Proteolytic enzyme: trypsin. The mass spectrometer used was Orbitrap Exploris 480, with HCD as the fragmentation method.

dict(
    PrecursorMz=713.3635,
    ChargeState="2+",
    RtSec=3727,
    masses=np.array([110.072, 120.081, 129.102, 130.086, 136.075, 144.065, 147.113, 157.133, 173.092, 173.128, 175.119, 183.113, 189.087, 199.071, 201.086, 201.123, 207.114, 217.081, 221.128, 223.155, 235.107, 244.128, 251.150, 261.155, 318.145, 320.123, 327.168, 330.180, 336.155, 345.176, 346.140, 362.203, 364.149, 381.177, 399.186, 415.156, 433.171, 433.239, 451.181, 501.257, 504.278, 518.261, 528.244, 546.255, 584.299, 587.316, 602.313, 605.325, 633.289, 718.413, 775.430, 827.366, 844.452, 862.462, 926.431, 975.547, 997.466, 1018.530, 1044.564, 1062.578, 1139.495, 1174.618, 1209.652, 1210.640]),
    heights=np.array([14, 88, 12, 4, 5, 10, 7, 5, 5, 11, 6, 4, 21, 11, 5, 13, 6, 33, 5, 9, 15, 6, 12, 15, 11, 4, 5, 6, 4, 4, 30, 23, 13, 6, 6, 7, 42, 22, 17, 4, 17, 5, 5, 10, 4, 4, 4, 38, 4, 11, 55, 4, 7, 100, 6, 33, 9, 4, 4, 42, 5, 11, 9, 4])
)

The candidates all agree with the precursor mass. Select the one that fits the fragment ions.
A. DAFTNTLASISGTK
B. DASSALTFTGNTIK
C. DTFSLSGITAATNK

Answer: C, DTFSLSGITAATNK.

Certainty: 99%
Matched peaks: y_9 862.462, F immonium 120.081, y_8 775.430, b_4-H2O 433.171, y_11 1062.578, y_6 605.325, b_2 217.081, y_10 975.547, b_3-H2O 346.140, y_3 362.203, y_4 433.239, a_2 189.087, b_4 451.181, y_5 504.278, FS internal 235.107, y_2 261.155, SL internal 201.123, b_3 364.149, y_1-H2O 129.102, b_2-H2O 199.071, y_7 718.413, SL-CO internal 173.128, b_5-H2O 546.255, y_12 1209.652, y_1 147.113, y_9-H2O 844.452, y_2-NH3 244.128, FS-CO internal 207.114, TA internal 173.092, y_6-H2O 587.316, y_3-NH3 345.176, b_6-H2O 633.289, y_11-H2O 1044.564, SL-H2O internal 183.113, a_3 336.155, y_1-NH3 130.086